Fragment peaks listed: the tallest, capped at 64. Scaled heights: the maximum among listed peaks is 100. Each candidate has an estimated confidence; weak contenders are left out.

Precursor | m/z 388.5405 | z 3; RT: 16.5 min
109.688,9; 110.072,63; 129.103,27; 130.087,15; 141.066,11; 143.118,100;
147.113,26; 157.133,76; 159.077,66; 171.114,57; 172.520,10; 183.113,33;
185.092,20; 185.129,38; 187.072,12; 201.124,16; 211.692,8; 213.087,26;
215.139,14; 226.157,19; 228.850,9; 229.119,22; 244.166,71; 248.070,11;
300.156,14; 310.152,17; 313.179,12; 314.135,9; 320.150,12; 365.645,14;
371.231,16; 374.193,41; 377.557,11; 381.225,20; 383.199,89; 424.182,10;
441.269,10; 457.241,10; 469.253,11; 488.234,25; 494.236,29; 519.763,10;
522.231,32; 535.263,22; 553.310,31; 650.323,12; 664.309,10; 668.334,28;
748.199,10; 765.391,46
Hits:
  VALDPDTAHPK, confident, 99%
Modifications: none | Molecular formula: C51H82N14O17 | Calculated monoisotopic mass: 1162.5982 Da | Precursor mass error: +1.2 ppm | Explained intensity: 70% | Protein: Leucine-rich repeat-containing protein DDB_G0290503 isoform X1 (LOC106569441, A0ABM3CUI0) | Protein positions: 2141-2151 | Protein's organism: Salmo salar | Neutral mass: 1162.600 Da | Stretches of unproven order: V1-A2, L3-D4, T7-A8
Fragment matches: 110.072 Imm-H, 129.103 y1-H2O, 130.087 y1-NH3, 143.118 a2, 147.113 y1, 157.133 internal AL-CO, 171.114 b2, 185.092 internal DP-CO, 185.129 internal AL, 201.124 internal LD-CO, 213.087 internal DP, 226.157 y2-H2O, 229.119 internal LD, 244.166 y2, 300.156 internal ALD, 310.152 internal TAH, 314.135 internal PDT, 374.193 y7-H2O++, 381.225 y3, 383.199 y7++, 522.231 internal PDTAH, 553.310 y5, 650.323 y6-H2O, 668.334 y6, 765.391 y7

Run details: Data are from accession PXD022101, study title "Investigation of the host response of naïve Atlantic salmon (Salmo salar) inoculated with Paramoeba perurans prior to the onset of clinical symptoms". Source species: Salmo salar. Digestion enzyme: trypsin. These are HCD spectra acquired on Q Exactive.